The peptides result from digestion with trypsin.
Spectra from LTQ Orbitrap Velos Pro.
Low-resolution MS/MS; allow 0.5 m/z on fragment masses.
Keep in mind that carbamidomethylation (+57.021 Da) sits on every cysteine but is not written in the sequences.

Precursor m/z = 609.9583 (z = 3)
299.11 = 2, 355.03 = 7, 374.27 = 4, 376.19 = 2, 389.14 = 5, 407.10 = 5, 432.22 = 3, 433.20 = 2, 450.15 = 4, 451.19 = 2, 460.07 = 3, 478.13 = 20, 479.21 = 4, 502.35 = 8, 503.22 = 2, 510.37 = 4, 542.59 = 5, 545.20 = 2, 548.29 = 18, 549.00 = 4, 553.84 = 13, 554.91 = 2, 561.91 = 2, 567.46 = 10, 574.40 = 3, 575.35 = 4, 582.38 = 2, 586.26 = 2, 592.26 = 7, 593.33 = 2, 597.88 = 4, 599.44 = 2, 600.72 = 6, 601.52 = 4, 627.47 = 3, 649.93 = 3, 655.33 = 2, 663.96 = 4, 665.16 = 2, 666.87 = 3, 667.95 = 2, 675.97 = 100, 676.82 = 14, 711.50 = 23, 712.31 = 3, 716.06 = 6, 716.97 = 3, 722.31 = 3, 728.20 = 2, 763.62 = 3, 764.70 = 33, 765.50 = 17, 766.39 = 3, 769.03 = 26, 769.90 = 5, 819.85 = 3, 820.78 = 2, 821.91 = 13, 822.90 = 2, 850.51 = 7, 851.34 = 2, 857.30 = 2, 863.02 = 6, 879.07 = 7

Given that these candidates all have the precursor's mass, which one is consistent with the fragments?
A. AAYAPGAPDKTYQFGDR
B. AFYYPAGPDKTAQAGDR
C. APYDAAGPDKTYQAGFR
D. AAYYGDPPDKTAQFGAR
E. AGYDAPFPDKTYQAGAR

E, peptide AGYDAPFPDKTYQAGAR. The b and y ions that match come to 3 for A, 4 for B, 4 for C, 4 for D and 20 for E.

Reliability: 99%
Interpreted peaks:
mz,ion
374.27,y4
502.35,y5 +Q
553.84,y10^2
675.97,y12^2 +PF
711.50,y13^2 +A
769.03,y14^2 +D
850.51,y15^2 +Y
567.46,y15^3
407.10,b4
478.13,b5 +A
575.35,b6 +P
722.31,b7 +F
389.14,b4-H2O
479.21,b5 M+1
503.22,y5 M+1